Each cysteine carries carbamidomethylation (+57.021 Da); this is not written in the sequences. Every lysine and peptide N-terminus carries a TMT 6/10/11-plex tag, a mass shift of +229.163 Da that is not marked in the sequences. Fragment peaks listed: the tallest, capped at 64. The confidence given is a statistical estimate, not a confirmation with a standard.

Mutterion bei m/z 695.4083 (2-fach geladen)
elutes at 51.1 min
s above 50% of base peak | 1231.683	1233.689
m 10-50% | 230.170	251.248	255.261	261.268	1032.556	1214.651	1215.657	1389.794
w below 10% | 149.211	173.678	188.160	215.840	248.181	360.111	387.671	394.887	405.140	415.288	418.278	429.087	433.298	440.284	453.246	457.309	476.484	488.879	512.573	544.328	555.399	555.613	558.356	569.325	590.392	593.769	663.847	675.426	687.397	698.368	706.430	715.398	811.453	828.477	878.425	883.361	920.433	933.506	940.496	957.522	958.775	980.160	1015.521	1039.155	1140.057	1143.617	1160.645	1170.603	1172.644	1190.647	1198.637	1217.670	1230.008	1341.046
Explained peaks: 433.298 (y2 +GK) | 675.426 (y4 +LE) | 933.506 (y6 +EE) | 457.309 (b2 +AR) | 715.398 (b4 +EE) | 828.477 (b5 +L) | 957.522 (b6 +E) | 415.288 (y2-H2O) | 544.328 (y3-H2O) | 440.284 (b2-NH3) | 569.325 (b3-NH3) | 698.368 (b4-NH3) | 811.453 (b5-NH3) | 940.496 (b6-NH3) | 558.356 (a3) | 687.397 (a4) | 230.170 (tag ion)
Peptide matches:
1) AREELEGK (confidence 90%)
Modified residues: only the fixed ones
Theoretical neutral mass: 1388.8029 Da
Intensity explained: 16%
Bonds covered: 4 of 7
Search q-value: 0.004
Source protein: Rootletin (MGAL_10B030738, A0A8B6DTX0)
Position in protein: 305-312
Precursor neutral mass: 1388.802 Da
Residues the ladder does not order: A1-R2, G7-K8

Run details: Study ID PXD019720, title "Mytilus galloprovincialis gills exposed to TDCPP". Sample source (organism): Mytilus galloprovincialis. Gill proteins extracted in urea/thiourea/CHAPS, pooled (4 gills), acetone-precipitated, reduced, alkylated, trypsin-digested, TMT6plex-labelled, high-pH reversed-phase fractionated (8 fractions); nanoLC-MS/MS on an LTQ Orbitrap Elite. The peptides result from digestion with trypsin. The peptides were measured on LTQ Orbitrap Elite.